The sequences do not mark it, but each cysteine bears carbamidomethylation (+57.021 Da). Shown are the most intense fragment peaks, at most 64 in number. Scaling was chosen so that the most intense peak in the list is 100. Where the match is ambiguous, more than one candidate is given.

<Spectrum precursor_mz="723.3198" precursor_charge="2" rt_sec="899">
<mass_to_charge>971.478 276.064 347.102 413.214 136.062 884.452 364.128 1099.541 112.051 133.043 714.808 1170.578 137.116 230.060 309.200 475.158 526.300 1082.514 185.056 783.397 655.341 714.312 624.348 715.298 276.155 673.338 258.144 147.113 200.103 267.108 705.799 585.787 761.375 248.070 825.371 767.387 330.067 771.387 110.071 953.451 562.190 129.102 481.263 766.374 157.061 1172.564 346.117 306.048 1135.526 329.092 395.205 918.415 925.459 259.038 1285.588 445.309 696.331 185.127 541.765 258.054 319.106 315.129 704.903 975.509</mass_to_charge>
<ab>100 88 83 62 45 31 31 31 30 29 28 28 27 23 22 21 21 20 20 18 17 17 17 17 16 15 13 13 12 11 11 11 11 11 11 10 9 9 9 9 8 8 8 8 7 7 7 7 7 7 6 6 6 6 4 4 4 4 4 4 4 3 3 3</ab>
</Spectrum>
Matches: {"CDAQSTQEIHEK": "99%"}
Modified residues: only the fixed ones | Chemical formula: C57H92N18O24S | Calculated mass: 1444.6253 Da | Precursor mass error: -0.1 ppm | Precursor neutral mass: 1444.625 Da
What each peak is: 110.07 -> imm(H) | 129.10 -> y1-18 | 133.04 -> a1 | 147.11 -> y1 | 200.10 -> internal AQ | 248.07 -> a2 | 258.05 -> b2-18 | 258.14 -> y2-18 | 267.11 -> internal HE | 276.06 -> b2 | 276.16 -> y2 | 315.13 -> internal DAQ | 319.11 -> a3 | 329.09 -> b3-18 | 347.10 -> b3 | 395.21 -> y3-18 | 413.21 -> y3 | 475.16 -> b4 | 526.30 -> y4 | 541.77 -> y9-17^2 | 562.19 -> b5 | 585.79 -> y10^2 | 655.34 -> y5 | 714.31 -> precursor-18^2 | 714.81 -> precursor-17^2 | 766.37 -> y6-17 | 783.40 -> y6 | 884.45 -> y7 | 953.45 -> y8-18 | 971.48 -> y8 | 1082.51 -> y9-17 | 1099.54 -> y9 | 1170.58 -> y10 | 1285.59 -> y11

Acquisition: The sample analysed here came from Homo sapiens. Experimental condition: extract: whole proteome; method: triplex SILAC (light/medium/heavy), basic reversed-phase fractionation, Q Exactive; silac mix: light DMSO, medium lenalidomide 1 uM, heavy lenalidomide 10 uM; fraction: 03. Fragmentation type: HCD.